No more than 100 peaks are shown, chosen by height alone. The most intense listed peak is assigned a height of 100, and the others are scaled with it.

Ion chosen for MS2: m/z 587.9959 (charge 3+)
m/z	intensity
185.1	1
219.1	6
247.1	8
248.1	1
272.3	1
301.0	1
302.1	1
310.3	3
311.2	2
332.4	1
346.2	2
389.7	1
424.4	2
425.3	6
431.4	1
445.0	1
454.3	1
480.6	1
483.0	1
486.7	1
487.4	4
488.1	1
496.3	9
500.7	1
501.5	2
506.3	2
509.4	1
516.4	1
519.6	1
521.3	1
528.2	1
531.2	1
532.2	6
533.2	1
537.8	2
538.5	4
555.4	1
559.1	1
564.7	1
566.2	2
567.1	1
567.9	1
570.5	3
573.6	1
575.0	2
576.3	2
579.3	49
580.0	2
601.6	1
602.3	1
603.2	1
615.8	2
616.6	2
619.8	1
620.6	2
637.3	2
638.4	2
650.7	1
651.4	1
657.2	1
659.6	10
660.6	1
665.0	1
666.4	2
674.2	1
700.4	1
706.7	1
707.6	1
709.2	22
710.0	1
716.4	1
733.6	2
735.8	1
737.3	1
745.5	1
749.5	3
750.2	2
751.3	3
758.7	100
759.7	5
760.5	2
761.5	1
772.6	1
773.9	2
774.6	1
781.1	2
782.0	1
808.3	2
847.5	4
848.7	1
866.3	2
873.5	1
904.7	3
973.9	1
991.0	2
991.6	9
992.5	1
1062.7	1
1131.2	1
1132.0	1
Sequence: FVVVSNDLKEVTVGGAK
Confidence: 99%
Could also be: -
PTMs: none | Molecular formula: C79H132N20O25 | Mass error: -0.8 ppm | Share of listed intensity explained: 44% | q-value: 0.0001 | Neutral mass: 1760.966 Da
Peaks accounted for:
a_2	219.1
b_2	247.1
b_10²⁺	566.2
y_13²⁺	659.6
y_14²⁺	709.2
y_15-H2O²⁺	749.5
y_15²⁺	758.7

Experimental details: Species listed for the study: Bathymodiolus thermophilus and Bathymodiolus azoricus. Recorded for this sample: material: gill tissue. The proteins underwent trypsin digestion. Expect fragment mass errors of up to 0.5 m/z.